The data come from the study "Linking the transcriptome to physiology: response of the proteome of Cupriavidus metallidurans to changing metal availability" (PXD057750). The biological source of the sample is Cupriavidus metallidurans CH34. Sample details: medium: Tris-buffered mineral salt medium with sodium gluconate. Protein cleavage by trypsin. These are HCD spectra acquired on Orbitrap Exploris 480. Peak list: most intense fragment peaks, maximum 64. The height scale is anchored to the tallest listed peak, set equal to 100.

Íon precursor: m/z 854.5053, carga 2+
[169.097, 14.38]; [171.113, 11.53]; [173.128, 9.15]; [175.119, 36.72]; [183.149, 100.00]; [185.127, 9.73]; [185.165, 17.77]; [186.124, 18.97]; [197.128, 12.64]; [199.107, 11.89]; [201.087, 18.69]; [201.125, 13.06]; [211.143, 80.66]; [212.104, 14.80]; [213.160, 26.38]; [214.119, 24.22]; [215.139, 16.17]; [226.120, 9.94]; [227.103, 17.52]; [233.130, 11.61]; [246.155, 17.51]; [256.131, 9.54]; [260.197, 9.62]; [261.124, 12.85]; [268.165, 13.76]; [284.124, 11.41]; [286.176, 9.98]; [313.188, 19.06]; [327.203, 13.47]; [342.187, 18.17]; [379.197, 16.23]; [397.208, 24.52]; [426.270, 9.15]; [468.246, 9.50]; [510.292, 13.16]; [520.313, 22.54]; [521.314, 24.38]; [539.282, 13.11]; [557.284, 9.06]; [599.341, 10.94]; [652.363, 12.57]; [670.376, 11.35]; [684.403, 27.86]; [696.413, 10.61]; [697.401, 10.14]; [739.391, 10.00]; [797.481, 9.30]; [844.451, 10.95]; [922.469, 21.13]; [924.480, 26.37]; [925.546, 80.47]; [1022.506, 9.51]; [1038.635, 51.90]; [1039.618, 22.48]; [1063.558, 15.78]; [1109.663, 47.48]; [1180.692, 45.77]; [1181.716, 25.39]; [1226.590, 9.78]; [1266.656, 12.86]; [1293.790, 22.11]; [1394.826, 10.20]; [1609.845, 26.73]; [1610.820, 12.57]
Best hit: EALTLAAIAGLPVLEAR - 99%
Modifications: none
Monoisotopic mass: 1706.9931 Da
Mass error: +1.7 ppm
Bond coverage: 11 of 16
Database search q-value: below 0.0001
Species: Cupriavidus metallidurans
Observed mass: 1706.996 Da
Order not shown by the fragments: E1-A2, A9-G10, P12-E15
Peaks accounted for: y1 (175.12), y2 (246.16), y6 (684.40), y7 (797.48), y9 (925.55), y10 (1038.64), y11 (1109.66), y12 (1180.69), y13 (1293.79), y14 (1394.83), b2 (201.09), b6 (599.34), b7 (670.38), b4-18 (397.21), b5-18 (510.29), b7-18 (652.36), a3 (286.18), int(GLP) (268.17), int(AIAG) (313.19), int(AAIA) (327.20)